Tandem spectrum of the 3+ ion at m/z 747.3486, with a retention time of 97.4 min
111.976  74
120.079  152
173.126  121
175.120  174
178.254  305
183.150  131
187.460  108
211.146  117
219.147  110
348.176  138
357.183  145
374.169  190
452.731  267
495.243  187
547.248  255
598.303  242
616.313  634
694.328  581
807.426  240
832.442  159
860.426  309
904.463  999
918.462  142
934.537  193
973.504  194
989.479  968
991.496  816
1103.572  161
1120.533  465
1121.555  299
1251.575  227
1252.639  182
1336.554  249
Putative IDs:
  RGSDLSPFEMESPLFEENR (0.99)
Error: +1.1 ppm | Matched intensity: 73% | Bonds covered: 10 of 18 | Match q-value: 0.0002 | Observed mass: 2239.024 Da | Residues the ladder does not order: R1-S6, P13-L14, E16-N18
Peak annotations: 175.120 -> y1, 547.248 -> y4, 694.328 -> y5, 904.463 -> y7, 452.731 -> y7++, 991.496 -> y8, 1120.533 -> y9, 1251.575 -> y10, 616.313 -> b6, 357.183 -> b7++, 860.426 -> b8, 989.479 -> b9, 495.243 -> b9++, 598.303 -> b6-H2O, 348.176 -> b7-H2O++, 832.442 -> a8, 183.150 -> PL-CO internal, 211.146 -> PL internal, 120.079 -> imm F

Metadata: Conditions of this sample: organism: Saccharomyces cerevisiae. Cleavage enzyme: trypsin. Frag. method: HCD.